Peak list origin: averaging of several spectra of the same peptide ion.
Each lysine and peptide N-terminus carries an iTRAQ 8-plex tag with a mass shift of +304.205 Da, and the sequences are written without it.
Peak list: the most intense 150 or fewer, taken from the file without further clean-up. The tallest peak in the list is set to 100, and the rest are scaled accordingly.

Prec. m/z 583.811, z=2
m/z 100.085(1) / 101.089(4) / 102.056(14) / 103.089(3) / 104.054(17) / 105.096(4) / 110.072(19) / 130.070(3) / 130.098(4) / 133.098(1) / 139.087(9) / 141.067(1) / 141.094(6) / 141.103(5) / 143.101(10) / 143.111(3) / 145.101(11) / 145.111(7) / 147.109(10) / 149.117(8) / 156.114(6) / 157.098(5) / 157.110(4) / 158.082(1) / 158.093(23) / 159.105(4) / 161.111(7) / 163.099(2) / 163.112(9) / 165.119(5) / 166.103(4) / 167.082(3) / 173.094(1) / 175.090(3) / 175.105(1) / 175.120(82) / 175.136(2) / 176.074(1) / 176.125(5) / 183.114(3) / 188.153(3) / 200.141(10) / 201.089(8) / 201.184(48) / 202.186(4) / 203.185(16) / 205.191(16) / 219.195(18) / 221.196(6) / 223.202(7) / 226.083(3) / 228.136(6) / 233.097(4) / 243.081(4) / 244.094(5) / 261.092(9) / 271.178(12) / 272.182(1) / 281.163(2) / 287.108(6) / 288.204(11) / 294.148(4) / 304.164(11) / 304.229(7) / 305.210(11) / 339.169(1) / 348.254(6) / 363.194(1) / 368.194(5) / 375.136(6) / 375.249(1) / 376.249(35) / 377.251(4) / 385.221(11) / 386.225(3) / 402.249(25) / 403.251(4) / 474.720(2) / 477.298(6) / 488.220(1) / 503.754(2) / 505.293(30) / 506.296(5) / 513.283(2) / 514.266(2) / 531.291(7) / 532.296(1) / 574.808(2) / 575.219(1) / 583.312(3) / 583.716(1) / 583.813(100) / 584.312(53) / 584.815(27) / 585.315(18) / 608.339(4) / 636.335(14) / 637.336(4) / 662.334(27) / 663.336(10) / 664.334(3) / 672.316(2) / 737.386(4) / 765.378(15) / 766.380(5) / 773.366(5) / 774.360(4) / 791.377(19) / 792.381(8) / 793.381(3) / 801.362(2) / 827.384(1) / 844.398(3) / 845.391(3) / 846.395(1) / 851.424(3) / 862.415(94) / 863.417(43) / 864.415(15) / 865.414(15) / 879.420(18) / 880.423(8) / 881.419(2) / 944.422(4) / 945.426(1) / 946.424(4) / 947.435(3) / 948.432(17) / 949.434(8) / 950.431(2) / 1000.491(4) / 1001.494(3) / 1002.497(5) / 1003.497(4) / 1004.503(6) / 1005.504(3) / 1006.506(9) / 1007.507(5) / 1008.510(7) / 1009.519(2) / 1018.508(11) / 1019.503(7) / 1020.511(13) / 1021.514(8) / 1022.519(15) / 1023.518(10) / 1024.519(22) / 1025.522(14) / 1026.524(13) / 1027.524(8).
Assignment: AEMENLR
ID confidence: near certain
Backbone bonds with an ion: 6 of 6 | Species: Escherichia coli
Ions assigned: {"102.056": "imm(E)", "104.054": "imm(M)", "157.110": "y1-18", "158.093": "y1-17", "175.120": "y1", "176.125": "y1 isotope", "200.141": "internal NL-28", "226.083": "internal EN-18", "228.136": "internal NL", "233.097": "internal EM-28", "243.081": "internal EM-18", "244.094": "internal EN", "261.092": "internal EM", "271.178": "y2-17", "272.182": "y2-17 isotope", "288.204": "y2", "305.210": "intact tag", "348.254": "a1", "375.136": "internal MEN", "376.249": "b1", "377.251": "b1 isotope", "385.221": "y3-17", "386.225": "y3-17 isotope", "402.249": "y3", "403.251": "y3 isotope", "477.298": "a2", "488.220": "internal MENL", "505.293": "b2", "506.296": "b2 isotope", "513.283": "y4-18", "514.266": "y4-17", "531.291": "y4", "532.296": "y4 isotope", "574.808": "precursor-18^2+", "583.813": "precursor^2+", "584.312": "precursor^2+ isotope", "584.815": "precursor^2+ 2nd isotope", "585.315": "precursor^2+ 3rd isotope", "608.339": "a3", "636.335": "b3", "637.336": "b3 isotope", "662.334": "y5", "663.336": "y5 isotope", "664.334": "y5 2nd isotope", "737.386": "a4", "765.378": "b4", "766.380": "b4 isotope", "773.366": "y6-18", "774.360": "y6-17", "791.377": "y6", "792.381": "y6 isotope", "793.381": "y6 2nd isotope", "851.424": "a5", "879.420": "b5", "880.423": "b5 isotope", "881.419": "b5 2nd isotope"}

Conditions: The sample is from Escherichia coli. Dissociation method: HCD.